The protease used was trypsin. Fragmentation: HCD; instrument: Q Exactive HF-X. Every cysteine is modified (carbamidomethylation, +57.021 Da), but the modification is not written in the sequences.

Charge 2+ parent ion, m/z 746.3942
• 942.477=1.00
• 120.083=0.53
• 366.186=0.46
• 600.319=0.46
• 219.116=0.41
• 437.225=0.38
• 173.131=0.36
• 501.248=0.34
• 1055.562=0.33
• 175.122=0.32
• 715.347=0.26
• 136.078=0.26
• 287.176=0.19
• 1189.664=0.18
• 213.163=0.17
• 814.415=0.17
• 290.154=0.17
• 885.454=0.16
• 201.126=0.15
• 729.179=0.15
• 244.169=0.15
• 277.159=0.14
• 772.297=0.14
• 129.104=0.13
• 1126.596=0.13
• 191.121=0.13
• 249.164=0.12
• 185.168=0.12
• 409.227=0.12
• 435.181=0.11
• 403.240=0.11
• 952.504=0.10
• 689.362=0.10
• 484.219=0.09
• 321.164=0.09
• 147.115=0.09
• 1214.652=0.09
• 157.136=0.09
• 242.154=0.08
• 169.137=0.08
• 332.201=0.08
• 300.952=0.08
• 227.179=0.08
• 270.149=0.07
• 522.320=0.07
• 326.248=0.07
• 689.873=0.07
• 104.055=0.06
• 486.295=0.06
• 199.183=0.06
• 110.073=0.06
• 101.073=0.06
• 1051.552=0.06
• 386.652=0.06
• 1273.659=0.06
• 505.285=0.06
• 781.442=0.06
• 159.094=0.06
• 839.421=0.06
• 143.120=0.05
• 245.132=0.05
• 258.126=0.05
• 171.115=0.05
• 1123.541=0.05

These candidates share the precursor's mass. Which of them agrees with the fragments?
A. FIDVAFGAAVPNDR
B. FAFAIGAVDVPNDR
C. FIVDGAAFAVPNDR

B: FAFAIGAVDVPNDR. Matched b and y fragment ions: 3 for A, 12 for B and 3 for C.

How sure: 99%
Ions assigned: 942.477 -> y9, 120.083 -> Imm-F, 366.186 -> b3, 600.319 -> y5, 219.116 -> b2, 437.225 -> b4, 501.248 -> y4, 1055.562 -> y10, 175.122 -> y1, 715.347 -> y6, 814.415 -> y7, 290.154 -> internal AFA, 885.454 -> y8, 1126.596 -> y11, 191.121 -> a2, 409.227 -> a4, 403.240 -> internal AFAI, 484.219 -> y4-NH3, 242.154 -> internal AIG, 332.201 -> internal FAI, 143.120 -> internal IG-CO, 171.115 -> internal IG